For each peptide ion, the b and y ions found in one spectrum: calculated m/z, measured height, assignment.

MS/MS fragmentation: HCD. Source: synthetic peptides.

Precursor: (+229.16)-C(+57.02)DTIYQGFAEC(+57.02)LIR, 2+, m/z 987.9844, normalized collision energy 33
```
{175.1190, 50} "y1",
{288.2030, 5} "y2",
{390.2009, 27} "b1",
{401.2871, 6} "y3",
{505.2278, 100} "b2",
{561.3177, 35} "y4",
{606.2755, 48} "b3",
{690.3604, 6} "y5",
{719.3596, 52} "b4",
{761.3975, 9} "y6",
{882.4229, 36} "b5",
{908.4658, 6} "y7",
{965.4873, 37} "y8",
{1010.4814, 28} "b6",
{1067.5029, 14} "b7",
{1093.5459, 21} "y9",
{1214.5713, 10} "b8",
{1256.6093, 35} "y10",
{1285.6084, 5} "b9",
{1369.6932, 11} "y11",
{1414.6510, 10} "b10",
{1470.7410, 32} "y12",
{1585.7679, 6} "y13"
```

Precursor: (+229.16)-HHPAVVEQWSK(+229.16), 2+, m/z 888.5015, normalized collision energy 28
```
{367.2291, 54} "b1",
{376.2757, 8} "y1",
{463.3078, 7} "y2",
{504.2880, 100} "b2",
{649.3871, 7} "y3",
{705.3906, 28} "y10^2",
{771.4464, 5} "b5",
{777.4457, 7} "y4",
{870.5147, 6} "b6",
{906.4882, 11} "y5",
{999.5573, 8} "b7",
{1005.5566, 13} "y6",
{1272.7150, 94} "y9",
{1409.7739, 28} "y10"
```

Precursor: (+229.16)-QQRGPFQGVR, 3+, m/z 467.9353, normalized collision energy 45
```
{120.0811, 22} "imm F",
{175.1190, 100} "y1",
{274.1874, 3} "y2",
{321.6979, 7} "b3^2",
{331.2088, 17} "y3",
{350.2086, 14} "b4^2",
{352.1979, 1} "y6^2",
{358.2288, 29} "b1",
{398.7350, 4} "b5^2",
{459.2674, 18} "y4",
{472.2692, 9} "b6^2",
{486.2874, 18} "b2",
{536.2985, 8} "b7^2",
{564.8092, 4} "b8^2",
{606.3358, 18} "y5",
{703.3886, 13} "y6",
{760.4100, 25} "y7",
{1044.5697, 2} "y9"
```

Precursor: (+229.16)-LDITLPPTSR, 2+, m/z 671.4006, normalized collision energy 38
```
{175.1190, 36} "y1",
{262.1510, 7} "y2",
{343.2543, 29} "b1",
{363.1987, 2} "y3",
{458.2812, 100} "b2",
{460.2514, 7} "y4",
{557.3042, 61} "y5",
{571.3653, 24} "b3",
{670.3882, 14} "y6",
{672.4130, 71} "b4",
{771.4359, 22} "y7",
{785.4970, 62} "b5",
{882.5498, 2} "b6",
{884.5200, 53} "y8",
{999.5469, 26} "y9"
```

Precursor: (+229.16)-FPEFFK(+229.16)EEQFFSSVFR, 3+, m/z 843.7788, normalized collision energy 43
```
{175.1190, 63} "y1",
{322.1874, 15} "y2",
{377.2386, 100} "b1",
{421.2558, 7} "y3",
{474.2914, 3} "b2",
{508.2878, 12} "y4",
{595.3198, 14} "y5",
{603.3340, 25} "b3",
{627.8680, 12} "b6^2",
{692.3893, 12} "b7^2",
{742.3882, 13} "y6",
{750.4024, 13} "b4",
{756.9106, 16} "b8^2",
{816.9328, 4} "y11^2",
{820.9399, 16} "b9^2",
{889.4567, 13} "y7",
{890.4670, 6} "y12^2",
{894.4741, 9} "b10^2",
{897.4708, 7} "b5",
{964.0012, 5} "y13^2",
{968.0083, 4} "b11^2",
{1011.5243, 3} "b12^2",
{1017.5153, 12} "y8",
{1028.5225, 2} "y14^2",
{1077.0490, 15} "y15^2",
{1146.5579, 14} "y9",
{1275.6005, 10} "y10"
```

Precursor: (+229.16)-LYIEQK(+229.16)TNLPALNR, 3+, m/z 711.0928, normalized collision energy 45
```
{175.1190, 68} "y1",
{289.1619, 12} "y2",
{342.2136, 1} "y6^2",
{343.2543, 100} "b1",
{402.2459, 9} "y3",
{473.2831, 8} "y4",
{506.3176, 93} "b2",
{570.3358, 62} "y5",
{617.3840, 18} "b6^2",
{619.4017, 38} "b3",
{628.3878, 3} "y9^2",
{667.9078, 10} "b7^2",
{683.4199, 20} "y6",
{692.4171, 4} "y10^2",
{724.9293, 53} "b8^2",
{748.4443, 39} "b4",
{756.9384, 4} "y11^2",
{781.4713, 11} "b9^2",
{797.4628, 20} "y7",
{813.4805, 4} "y12^2",
{829.9977, 1} "b10^2",
{865.5163, 2} "b11^2",
{876.5028, 19} "b5",
{895.0121, 3} "y13^2",
{898.5105, 23} "y8",
{979.0798, 1} "b13^2",
{1255.7684, 3} "y9",
{1383.8269, 3} "y10",
{1512.8695, 4} "y11",
{1625.9536, 1} "y12"
```

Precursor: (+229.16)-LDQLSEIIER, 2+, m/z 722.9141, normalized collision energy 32
```
{175.1190, 100} "y1",
{343.2543, 43} "b1",
{458.2812, 100} "b2",
{530.3297, 43} "y4",
{586.3398, 29} "b3",
{699.4238, 29} "b4",
{746.4043, 14} "y6",
{786.4559, 14} "b5",
{915.4985, 86} "b6",
{987.5469, 71} "y8",
{1028.5825, 57} "b7",
{1102.5739, 43} "y9",
{1141.6666, 29} "b8",
{1270.7092, 43} "b9"
```